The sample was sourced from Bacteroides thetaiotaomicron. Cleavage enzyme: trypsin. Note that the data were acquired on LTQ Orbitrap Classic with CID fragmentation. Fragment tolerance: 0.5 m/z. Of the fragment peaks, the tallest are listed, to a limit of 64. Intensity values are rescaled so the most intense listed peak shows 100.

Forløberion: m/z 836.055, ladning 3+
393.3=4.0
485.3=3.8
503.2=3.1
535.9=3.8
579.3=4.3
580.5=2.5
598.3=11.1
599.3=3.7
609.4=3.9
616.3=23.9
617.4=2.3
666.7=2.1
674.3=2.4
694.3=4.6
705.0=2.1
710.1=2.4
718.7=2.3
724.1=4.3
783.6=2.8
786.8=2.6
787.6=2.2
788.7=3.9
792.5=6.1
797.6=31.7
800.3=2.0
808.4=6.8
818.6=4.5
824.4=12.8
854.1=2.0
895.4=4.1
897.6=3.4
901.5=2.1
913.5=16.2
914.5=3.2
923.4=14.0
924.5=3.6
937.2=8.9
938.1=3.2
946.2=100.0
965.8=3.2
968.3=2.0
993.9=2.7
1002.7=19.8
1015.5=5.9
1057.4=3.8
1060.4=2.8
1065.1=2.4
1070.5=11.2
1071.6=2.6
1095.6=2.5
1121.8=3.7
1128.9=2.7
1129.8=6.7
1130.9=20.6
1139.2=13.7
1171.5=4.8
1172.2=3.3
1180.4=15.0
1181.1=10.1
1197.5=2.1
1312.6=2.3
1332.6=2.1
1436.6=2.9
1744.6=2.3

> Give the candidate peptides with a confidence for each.
TQSWLPSIFNDFFDNDWM[Oxidation]VK [near certain, 99%]

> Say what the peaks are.
- y3, 393.3
- b4, 503.2
- y8++, 535.9
- y4, 579.3
- b5-H2O, 598.3
- y9++, 609.4
- b5, 616.3
- b5 isotope, 617.4
- y5, 694.3
- b13++, 792.5
- y12++, 797.6
- b7, 800.3
- y6, 808.4
- y13++, 854.1
- b8-H2O, 895.4
- y14++, 897.6
- b8, 913.5
- b8 isotope, 914.5
- y7, 923.4
- y7 isotope, 924.5
- y15-H2O++ or y15-NH3++, 937.2
- y15++, 946.2
- y16++, 1002.7
- b17++, 1057.4
- b9, 1060.4
- y8, 1070.5
- y8 isotope, 1071.6
- y17++, 1095.6
- b18++, 1130.9
- y18++, 1139.2
- b19-H2O++, 1171.5
- b19++, 1180.4
- y10, 1332.6
- b12, 1436.6

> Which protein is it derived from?
Heat shock protein Hsp20 (ERS852557_02001, A0A174RZ40), residues 7 to 26 (not unique: other genes encoding it, 1).

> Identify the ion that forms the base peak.
The m/z 946.2 peak is y15++, meaning the last 15 residues (PSIFNDFFDNDWMVK), charge 2+.

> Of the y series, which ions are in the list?
y3, y4, y5, y6, y7, y8, y9, y10, y12, y13, y14, y15, y16, y17 and y18.